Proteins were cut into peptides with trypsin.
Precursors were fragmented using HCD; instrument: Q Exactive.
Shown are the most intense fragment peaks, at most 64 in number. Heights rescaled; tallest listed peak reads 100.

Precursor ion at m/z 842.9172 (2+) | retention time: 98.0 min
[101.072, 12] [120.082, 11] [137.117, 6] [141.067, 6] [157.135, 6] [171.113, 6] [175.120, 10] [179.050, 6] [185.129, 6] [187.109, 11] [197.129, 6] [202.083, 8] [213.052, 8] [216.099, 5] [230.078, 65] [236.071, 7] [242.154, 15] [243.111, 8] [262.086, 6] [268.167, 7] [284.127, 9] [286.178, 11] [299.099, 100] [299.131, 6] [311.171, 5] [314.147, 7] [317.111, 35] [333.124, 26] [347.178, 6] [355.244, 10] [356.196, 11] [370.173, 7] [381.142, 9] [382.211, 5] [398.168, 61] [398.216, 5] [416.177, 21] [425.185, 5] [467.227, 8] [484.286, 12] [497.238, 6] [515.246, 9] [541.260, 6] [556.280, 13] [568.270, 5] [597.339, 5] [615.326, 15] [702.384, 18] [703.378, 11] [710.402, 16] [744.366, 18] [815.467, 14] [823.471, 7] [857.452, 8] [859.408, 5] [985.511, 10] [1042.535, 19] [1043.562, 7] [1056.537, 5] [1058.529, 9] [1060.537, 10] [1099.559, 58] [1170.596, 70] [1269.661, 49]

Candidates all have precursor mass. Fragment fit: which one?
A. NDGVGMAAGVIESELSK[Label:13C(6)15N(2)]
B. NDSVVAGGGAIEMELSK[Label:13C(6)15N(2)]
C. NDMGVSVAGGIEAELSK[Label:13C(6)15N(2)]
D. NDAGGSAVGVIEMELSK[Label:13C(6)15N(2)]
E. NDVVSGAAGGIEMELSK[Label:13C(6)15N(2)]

Option: B; peptide: NDSVVAGGGAIEMELSK[Label:13C(6)15N(2)]. b and y ions matched: 3 for A, 14 for B, 3 for C, 6 for D and 9 for E.

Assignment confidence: 0.99
Identified fragments: {"137.117": "y_1-H2O", "157.135": "AI-CO internal", "171.113": "VA internal", "185.129": "AI internal", "187.109": "SV internal", "202.083": "a_2", "213.052": "b_2-NH3", "230.078": "b_2", "243.111": "AGGG internal", "268.167": "SVV-H2O internal", "286.178": "SVV internal", "299.099": "b_3-H2O", "317.111": "b_3", "355.244": "y_3", "398.168": "b_4-H2O", "416.177": "b_4", "484.286": "y_4", "497.238": "b_5-H2O", "515.246": "b_5", "568.270": "b_6-H2O", "615.326": "y_5", "744.366": "y_6", "857.452": "y_7", "985.511": "y_9", "1042.535": "y_10", "1099.559": "y_11", "1170.596": "y_12", "1269.661": "y_13"}